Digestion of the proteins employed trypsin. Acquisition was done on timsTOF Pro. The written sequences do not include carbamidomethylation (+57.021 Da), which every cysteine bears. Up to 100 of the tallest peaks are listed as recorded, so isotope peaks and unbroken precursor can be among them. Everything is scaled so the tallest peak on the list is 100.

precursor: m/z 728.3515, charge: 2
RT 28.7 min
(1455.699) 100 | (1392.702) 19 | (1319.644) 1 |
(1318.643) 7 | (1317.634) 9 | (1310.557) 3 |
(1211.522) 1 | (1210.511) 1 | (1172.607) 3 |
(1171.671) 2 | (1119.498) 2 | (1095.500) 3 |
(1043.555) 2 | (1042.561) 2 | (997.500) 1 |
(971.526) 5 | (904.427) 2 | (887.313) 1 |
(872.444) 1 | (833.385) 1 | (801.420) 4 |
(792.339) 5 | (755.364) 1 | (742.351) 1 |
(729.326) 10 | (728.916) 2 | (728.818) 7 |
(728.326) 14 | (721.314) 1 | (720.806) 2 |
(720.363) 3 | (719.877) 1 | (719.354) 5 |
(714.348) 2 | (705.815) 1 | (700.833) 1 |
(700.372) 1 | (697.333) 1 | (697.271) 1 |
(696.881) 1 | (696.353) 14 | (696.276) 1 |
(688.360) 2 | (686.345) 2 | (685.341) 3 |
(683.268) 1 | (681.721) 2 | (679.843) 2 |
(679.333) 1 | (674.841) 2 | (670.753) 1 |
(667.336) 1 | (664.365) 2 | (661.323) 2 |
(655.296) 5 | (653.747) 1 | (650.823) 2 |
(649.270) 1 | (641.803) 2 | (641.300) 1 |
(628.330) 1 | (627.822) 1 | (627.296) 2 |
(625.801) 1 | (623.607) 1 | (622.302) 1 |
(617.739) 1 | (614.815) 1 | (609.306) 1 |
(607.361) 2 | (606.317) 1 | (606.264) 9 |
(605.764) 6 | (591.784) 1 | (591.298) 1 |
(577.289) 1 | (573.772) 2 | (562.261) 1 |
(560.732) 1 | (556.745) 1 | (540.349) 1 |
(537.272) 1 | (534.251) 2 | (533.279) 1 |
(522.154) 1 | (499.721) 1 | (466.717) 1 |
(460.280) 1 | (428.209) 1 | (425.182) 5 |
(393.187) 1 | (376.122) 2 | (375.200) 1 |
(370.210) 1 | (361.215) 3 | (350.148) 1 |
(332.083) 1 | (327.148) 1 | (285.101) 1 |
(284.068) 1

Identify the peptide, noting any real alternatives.
HM[+15.9949]EAGLHGFVDVK
Match confidence: 99%

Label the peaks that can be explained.
285.101 b2; 425.182 b8^2; 460.280 y4; 605.764 b11^2; 650.823 y12-H2O^2; 655.296 b6; 664.365 y6; 696.353 precursor-CH4SO^2; 719.354 precursor-H2O^2; 792.339 b7; 801.420 y7; 971.526 y9; 1042.561 y10; 1095.500 b10; 1210.511 b11; 1211.522 b11 13C; 1455.699 precursor

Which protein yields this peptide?
ferroxidase (A0A8C9YLB9, Sander lucioperca), residues 319 to 331 (not unique: other genes encoding it, 3).

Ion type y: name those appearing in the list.
y4, y6, y7, y9 and y10.

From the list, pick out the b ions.
b2, b6, b7, b8, b10 and b11.